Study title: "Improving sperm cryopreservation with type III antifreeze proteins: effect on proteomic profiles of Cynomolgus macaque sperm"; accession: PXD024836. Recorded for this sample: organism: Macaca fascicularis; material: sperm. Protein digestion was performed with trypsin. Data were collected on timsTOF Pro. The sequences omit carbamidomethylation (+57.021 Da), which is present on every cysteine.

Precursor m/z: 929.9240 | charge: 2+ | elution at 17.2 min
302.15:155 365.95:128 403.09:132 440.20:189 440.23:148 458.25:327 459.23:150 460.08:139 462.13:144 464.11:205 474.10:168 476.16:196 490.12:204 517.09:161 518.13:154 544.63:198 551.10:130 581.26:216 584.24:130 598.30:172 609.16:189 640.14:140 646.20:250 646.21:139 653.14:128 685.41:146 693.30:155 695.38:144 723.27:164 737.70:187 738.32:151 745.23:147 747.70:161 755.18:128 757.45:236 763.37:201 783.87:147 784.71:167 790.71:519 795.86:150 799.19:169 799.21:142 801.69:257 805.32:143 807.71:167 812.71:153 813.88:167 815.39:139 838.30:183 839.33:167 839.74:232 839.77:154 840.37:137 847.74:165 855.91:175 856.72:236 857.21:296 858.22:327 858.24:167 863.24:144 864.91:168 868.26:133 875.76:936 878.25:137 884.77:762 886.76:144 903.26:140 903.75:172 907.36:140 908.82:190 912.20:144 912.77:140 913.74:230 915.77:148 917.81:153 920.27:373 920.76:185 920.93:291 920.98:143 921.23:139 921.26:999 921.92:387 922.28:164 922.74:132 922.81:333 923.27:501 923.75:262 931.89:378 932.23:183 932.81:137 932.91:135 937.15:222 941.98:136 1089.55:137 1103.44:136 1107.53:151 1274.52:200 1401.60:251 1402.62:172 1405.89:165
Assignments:
458.25 y3+ +PWR
685.41 y5+ +VK
763.37 y13++
813.88 y14++ +T
723.27 b6+
838.30 b7+ +D
1103.44 b10+ +AGH
1401.60 b13+ +AVK
855.91 y15-NH3++
920.93 p-H2O++
Shortlist:
1. MTTTCQDAGHAVKPWR, 35%